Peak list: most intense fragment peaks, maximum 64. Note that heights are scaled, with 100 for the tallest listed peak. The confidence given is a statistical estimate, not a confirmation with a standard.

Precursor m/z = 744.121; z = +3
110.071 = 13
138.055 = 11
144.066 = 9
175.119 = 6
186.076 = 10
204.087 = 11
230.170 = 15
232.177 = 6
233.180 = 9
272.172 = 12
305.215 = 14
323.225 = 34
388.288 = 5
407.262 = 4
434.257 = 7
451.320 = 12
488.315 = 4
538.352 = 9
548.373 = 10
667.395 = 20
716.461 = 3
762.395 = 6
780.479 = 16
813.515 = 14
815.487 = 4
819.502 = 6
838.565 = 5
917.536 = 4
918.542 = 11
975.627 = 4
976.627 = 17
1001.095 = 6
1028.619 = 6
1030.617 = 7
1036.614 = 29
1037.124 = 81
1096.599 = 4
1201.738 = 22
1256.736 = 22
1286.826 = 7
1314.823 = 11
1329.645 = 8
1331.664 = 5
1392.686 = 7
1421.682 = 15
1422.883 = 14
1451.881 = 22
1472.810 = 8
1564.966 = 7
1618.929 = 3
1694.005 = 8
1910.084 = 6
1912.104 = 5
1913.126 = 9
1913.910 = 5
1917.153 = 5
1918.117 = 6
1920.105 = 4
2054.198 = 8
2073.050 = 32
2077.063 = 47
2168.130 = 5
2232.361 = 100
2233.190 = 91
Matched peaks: y1 +K[TMTpro] 451.320 | y2 +S 538.352 | y3 +E 667.395 | y4 +I 780.479 | y5 +H 917.536 | y6 +L 1030.617 | b2 +[TMTpro]-TK[TMTpro] 838.565 | b3 +H 975.627 | b3++ 488.315 | immonium H 110.071 | tag ion 305.215
Rank 1: [TMTpro]-TK[TMTpro]HPQLHIESK[TMTpro] [0.90]
Share of listed intensity explained: 12% | Bonds covered: 8 of 10 | Observed mass: 2229.341 Da | Stretches of unproven order: T1-K2, P4-Q5

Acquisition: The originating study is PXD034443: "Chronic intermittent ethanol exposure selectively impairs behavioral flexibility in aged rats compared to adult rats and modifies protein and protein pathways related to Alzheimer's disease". Derived from Rattus norvegicus. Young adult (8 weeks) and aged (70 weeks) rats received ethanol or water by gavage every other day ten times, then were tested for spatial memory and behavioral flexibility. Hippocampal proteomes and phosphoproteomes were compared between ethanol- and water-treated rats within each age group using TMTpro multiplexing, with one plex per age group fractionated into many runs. Experimental condition: material: hippocampus; time: aged (70 weeks old at start); tmt mix: ethanol gavage and water gavage rats; fraction: 12. Digestion protease: trypsin. Instrument used: Q Exactive HF.